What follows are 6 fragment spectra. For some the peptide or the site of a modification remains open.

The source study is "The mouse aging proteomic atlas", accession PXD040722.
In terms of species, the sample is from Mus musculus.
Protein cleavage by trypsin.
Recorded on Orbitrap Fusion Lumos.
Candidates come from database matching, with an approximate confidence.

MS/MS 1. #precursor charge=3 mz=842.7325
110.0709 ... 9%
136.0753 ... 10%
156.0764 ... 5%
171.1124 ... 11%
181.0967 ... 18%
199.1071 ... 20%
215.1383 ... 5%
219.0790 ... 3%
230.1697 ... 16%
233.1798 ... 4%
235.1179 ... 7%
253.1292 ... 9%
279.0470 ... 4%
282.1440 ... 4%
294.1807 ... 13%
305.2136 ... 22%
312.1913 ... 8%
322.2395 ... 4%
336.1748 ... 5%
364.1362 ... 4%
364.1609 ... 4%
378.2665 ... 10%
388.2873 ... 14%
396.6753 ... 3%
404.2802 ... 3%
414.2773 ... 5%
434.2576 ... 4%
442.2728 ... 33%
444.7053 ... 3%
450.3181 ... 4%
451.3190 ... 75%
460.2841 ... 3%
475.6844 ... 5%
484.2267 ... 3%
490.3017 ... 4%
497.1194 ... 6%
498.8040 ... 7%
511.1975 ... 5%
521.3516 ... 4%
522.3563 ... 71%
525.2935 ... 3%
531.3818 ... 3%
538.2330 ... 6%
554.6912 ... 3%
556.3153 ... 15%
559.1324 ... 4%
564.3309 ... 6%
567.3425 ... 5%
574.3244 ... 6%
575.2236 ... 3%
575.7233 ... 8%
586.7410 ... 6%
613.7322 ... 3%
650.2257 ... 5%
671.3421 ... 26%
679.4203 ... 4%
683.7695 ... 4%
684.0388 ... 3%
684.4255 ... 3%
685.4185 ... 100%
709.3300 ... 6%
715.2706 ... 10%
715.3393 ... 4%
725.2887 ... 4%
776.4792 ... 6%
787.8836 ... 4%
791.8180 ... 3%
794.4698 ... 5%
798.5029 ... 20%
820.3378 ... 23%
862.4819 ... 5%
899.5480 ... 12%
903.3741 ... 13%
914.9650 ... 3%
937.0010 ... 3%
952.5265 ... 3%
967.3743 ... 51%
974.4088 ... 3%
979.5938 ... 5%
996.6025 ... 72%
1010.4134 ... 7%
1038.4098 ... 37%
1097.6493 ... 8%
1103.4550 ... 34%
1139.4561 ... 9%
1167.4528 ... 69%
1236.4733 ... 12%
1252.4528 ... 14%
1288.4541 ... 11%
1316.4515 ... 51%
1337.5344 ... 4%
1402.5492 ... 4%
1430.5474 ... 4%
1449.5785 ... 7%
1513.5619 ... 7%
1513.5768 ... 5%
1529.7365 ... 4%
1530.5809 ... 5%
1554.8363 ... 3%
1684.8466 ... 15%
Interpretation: [+304.2071]-HNN[+0.9840]C[+45.9877]M[+15.9949]AEC[+45.9877]LTPTIYAK[+304.2071]
Estimated probability: 0.85
Not ruled out: none of these (0.15)
Source protein: Creatine kinase S-type, mitochondrial (Ckmt2, Q6P8J7)
Position in protein: 60-75
Fragment ions: 110.0709 imm(H), 136.0753 imm(Y), 171.1124 internal-TP-CO, 181.0967 internal-TP-H2O, 199.1071 internal-TP, 215.1383 internal-LT, 219.0790 internal-M[+15.9949]A, 279.0470 internal-EC[+45.9877], 294.1807 internal-LTP-H2O, 305.2136 intact tag, 312.1913 internal-LTP, 336.1748 b3++, 364.1362 internal-C[+45.9877]LT, 414.2773 a1+, 442.2728 b1+, 451.3190 y1+, 497.1194 internal-C[+45.9877]M[+15.9949]AE, 498.8040 y6++, 511.1975 b6-NH3++, 522.3563 y2+, 556.3153 b2+, 575.2236 b7-H2O++, 671.3421 b3+, 685.4185 y3+, 715.2706 b9++, 798.5029 y4+, 820.3378 b4+, 899.5480 y5+, 903.3741 b5-CH4SO+, 967.3743 b5+, 974.4088 b6-CH4SO+, 996.6025 y6+, 1010.4134 a6+, 1038.4098 b6+, 1097.6493 y7+, 1103.4550 b7-CH4SO+, 1139.4561 a7+, 1167.4528 b7+, 1252.4528 b8-CH4SO+, 1288.4541 a8+, 1316.4515 b8+, 1513.5619 b10-NH3+, 1530.5809 b10+

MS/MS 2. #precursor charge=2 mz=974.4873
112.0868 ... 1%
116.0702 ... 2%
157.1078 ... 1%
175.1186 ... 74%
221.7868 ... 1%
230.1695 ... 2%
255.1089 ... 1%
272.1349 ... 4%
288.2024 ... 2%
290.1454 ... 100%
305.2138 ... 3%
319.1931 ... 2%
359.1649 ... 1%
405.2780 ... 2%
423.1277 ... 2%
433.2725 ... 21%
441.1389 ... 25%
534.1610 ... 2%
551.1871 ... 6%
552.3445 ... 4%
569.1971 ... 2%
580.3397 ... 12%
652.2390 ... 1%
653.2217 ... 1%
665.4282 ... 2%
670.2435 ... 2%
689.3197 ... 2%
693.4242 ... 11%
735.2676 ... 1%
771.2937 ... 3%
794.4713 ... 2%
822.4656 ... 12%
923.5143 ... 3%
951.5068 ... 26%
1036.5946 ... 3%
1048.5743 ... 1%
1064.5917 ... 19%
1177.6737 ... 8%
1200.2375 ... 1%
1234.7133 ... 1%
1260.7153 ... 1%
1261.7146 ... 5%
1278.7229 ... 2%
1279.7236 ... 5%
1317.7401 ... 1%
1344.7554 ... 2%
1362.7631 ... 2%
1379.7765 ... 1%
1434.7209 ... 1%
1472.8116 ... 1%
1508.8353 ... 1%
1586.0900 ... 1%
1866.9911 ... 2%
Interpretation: [+304.2071]-QFLEELLTTQC[+47.9847]DR
Estimated probability: 0.40
Not ruled out: none of these (0.60)
Fragment ions: 112.0868 imm(R-NH3), 157.1078 y1-H2O+, 175.1186 y1+, 272.1349 y2-H2O+, 290.1454 y2+, 305.2138 intact tag, 405.2780 a1+, 423.1277 y3-H2O+, 433.2725 b1+, 441.1389 y3+, 551.1871 y4-H2O+, 552.3445 a2+, 569.1971 y4+, 580.3397 b2+, 652.2390 y5-H2O+, 653.2217 y5-NH3+, 665.4282 a3+, 670.2435 y5+, 693.4242 b3+, 771.2937 y6+, 794.4713 a4+, 822.4656 b4+, 923.5143 a5+, 951.5068 b5+, 1036.5946 a6+, 1064.5917 b6+, 1177.6737 b7+, 1260.7153 b8-H2O+, 1278.7229 b8+, 1379.7765 b9+

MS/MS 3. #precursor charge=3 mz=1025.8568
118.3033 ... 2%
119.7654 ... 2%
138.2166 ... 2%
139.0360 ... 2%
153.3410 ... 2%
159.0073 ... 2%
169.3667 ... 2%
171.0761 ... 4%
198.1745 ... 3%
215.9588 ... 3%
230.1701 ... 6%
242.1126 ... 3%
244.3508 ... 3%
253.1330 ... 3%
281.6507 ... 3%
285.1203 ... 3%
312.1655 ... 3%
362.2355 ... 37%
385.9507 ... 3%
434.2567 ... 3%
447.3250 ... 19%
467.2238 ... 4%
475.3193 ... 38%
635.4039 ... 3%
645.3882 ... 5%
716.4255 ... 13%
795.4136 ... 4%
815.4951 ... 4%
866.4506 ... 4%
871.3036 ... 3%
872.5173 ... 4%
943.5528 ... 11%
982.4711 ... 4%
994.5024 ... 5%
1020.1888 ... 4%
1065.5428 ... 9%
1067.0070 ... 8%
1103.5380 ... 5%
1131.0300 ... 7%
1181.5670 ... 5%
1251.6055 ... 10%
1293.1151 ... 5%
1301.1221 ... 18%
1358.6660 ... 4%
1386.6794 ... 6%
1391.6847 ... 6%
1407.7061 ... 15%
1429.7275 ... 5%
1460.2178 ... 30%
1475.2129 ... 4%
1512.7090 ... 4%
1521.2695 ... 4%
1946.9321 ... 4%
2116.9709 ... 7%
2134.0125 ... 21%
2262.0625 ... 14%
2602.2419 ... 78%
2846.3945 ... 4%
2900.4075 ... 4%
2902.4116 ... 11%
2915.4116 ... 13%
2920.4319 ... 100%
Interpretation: (tmtpro)-GIP(ox)GAVGAP(ox)GPAGASGDRGEAGAAGPSGPAGPR
Estimated probability: 0.35
Not ruled out: none of these (0.65)
Fragment ions: 242.1126 internal-P(ox)GA, 312.1655 y3-NH3+, 362.2355 b1+, 447.3250 a2+, 467.2238 internal-P(ox)GPAGA, 475.3193 b2+, 645.3882 b4+, 716.4255 b5+, 795.4136 y9+, 815.4951 b6+, 866.4506 y10+, 872.5173 b7+, 943.5528 b8+, 994.5024 y12+, 1065.5428 y13+, 1067.0070 y25++, 1131.0300 y27++, 1251.6055 y15+, 1301.1221 y31++, 1407.7061 y16+

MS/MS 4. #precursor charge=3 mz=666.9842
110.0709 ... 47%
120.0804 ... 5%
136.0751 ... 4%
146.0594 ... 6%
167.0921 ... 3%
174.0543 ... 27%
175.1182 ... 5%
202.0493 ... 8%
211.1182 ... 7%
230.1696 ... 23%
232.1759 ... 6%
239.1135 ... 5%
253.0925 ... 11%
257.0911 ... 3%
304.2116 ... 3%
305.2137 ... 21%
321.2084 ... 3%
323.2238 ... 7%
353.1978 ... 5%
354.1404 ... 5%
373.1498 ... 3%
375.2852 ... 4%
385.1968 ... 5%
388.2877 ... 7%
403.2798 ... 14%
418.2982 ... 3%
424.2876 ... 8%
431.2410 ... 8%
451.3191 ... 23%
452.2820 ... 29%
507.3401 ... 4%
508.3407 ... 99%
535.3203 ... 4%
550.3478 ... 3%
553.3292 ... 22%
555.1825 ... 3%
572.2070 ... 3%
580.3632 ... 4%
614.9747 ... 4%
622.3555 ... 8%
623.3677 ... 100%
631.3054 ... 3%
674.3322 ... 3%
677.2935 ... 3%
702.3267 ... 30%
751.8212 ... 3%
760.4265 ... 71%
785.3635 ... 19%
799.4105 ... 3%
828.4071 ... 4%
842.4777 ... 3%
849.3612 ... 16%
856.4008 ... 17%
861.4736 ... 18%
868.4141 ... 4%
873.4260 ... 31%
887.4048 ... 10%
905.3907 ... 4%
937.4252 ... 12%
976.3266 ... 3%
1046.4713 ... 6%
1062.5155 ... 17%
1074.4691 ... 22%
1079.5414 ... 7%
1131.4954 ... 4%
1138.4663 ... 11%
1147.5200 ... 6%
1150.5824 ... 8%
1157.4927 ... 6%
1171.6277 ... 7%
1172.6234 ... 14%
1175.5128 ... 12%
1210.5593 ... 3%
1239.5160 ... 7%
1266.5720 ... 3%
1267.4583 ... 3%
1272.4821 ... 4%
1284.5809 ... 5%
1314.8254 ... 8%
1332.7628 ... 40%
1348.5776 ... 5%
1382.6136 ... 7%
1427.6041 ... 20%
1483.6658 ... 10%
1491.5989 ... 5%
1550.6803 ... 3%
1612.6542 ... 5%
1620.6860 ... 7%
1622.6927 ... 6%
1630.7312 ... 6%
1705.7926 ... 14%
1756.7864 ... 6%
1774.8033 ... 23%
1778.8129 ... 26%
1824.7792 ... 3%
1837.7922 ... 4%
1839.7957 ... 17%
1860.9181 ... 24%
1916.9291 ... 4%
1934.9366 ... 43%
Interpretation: [+304.2071]-FTC[+45.9877]M[+15.9949]AW[+31.9898]THDGK[+304.2071]
Estimated probability: 0.40
Not ruled out: none of these (0.60)
Fragment ions: 110.0709 imm(H), 120.0804 imm(F), 211.1182 internal-TH-CO, 239.1135 internal-TH, 253.0925 internal-HD, 305.2137 intact tag, 354.1404 internal-THD, 424.2876 a1+, 431.2410 y5++, 451.3191 y1+, 452.2820 b1+, 508.3407 y2+, 535.3203 b2-H2O+, 553.3292 b2+, 572.2070 internal-W[+31.9898]THD, 623.3677 y3+, 674.3322 a3+, 702.3267 b3+, 760.4265 y4+, 785.3635 b4-CH4SO+, 849.3612 b4+, 856.4008 b5-CH4SO+, 861.4736 y5+, 1062.5155 y6-NH3+, 1074.4691 b6-CH4SO+, 1079.5414 y6+, 1138.4663 b6+, 1150.5824 y7+, 1175.5128 b7-CH4SO+, 1239.5160 b7+, 1382.6136 y9-CH4SO+, 1427.6041 b9-CH4SO+, 1483.6658 y10-CH4SO+, 1491.5989 b9+

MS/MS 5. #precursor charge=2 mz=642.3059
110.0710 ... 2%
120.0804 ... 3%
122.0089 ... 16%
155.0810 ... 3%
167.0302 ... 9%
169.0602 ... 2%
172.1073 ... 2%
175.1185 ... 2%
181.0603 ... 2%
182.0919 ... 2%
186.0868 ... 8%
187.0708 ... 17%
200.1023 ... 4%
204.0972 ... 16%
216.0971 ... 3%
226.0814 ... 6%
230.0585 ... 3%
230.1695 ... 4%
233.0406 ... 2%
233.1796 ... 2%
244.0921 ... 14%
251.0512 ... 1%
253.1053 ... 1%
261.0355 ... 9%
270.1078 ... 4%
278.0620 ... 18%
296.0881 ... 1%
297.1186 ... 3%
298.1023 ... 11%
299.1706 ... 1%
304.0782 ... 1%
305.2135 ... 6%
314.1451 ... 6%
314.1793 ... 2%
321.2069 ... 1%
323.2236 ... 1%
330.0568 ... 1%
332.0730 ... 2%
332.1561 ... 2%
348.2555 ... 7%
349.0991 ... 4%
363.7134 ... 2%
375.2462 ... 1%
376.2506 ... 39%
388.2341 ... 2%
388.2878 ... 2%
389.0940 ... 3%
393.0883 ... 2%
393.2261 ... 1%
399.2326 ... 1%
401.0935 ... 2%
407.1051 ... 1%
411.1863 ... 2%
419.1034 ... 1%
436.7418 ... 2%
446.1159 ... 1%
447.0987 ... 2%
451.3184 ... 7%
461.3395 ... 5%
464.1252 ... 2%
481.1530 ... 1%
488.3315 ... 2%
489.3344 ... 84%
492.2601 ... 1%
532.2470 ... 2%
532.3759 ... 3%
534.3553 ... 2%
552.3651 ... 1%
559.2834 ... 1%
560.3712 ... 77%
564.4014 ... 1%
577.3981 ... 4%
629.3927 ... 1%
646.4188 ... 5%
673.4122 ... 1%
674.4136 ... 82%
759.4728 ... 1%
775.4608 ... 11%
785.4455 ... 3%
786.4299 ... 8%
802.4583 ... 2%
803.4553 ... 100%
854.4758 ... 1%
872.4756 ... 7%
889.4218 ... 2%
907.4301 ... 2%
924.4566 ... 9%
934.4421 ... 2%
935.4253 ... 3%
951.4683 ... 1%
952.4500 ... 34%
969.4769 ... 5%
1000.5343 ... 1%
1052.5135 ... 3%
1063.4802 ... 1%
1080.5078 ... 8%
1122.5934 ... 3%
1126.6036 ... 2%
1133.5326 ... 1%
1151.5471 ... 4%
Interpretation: [+304.2071]-AIANEC[+45.9877]QAN
Estimated probability: 0.90
Not ruled out: -
Source protein: Transitional endoplasmic reticulum ATPase (Vcp, Q01853)
Position in protein: 530-538
Fragment ions: 172.1073 internal-QA-CO, 186.0868 y2-H2O+, 187.0708 y2-NH3+, 200.1023 internal-QA, 204.0972 y2+, 216.0971 internal-NE-CO, 226.0814 internal-NE-H2O, 244.0921 internal-NE, 278.0620 internal-C[+45.9877]Q, 299.1706 internal-IAN, 305.2135 intact tag, 314.1451 y3-H2O+, 332.1561 y3+, 348.2555 a1+, 349.0991 internal-C[+45.9877]QA, 376.2506 b1+, 389.0940 internal-EC[+45.9877]Q-H2O, 393.0883 internal-NEC[+45.9877], 407.1051 internal-EC[+45.9877]Q, 461.3395 a2+, 464.1252 y4-NH3+, 481.1530 y4+, 489.3344 b2+, 532.3759 a3+, 560.3712 b3+, 646.4188 a4+, 674.4136 b4+, 775.4608 a5+, 785.4455 b5-H2O+, 786.4299 b5-NH3+, 803.4553 b5+, 924.4566 a6+, 934.4421 b6-H2O+, 935.4253 b6-NH3+, 952.4500 b6+, 1052.5135 a7+, 1063.4802 b7-NH3+, 1080.5078 b7+, 1133.5326 b8-H2O+, 1151.5471 b8+

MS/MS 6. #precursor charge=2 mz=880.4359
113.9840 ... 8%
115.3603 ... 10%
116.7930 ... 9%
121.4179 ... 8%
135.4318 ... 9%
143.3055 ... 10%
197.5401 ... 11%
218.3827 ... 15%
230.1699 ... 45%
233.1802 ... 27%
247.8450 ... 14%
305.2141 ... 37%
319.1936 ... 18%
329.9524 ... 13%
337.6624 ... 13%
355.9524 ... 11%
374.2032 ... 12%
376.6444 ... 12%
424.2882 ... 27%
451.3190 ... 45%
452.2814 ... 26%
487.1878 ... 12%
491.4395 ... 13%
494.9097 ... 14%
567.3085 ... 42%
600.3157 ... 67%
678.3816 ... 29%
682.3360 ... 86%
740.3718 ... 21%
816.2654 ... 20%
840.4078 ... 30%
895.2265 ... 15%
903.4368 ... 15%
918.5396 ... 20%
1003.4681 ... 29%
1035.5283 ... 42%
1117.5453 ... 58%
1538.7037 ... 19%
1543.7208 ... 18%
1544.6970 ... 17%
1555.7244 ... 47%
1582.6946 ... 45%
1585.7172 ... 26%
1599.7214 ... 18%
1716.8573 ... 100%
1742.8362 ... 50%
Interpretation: [+304.2071]-FDDGTYRC[+45.9877]K[+304.2071] via the M+1 peak
Estimated probability: 0.75
Not ruled out: none of these (0.25)
Fragment ions: 305.2141 intact tag, 424.2882 a1+, 451.3190 y1+, 452.2814 b1+, 567.3085 b2+, 600.3157 y2+, 682.3360 b3+, 840.4078 b5+, 1003.4681 b6+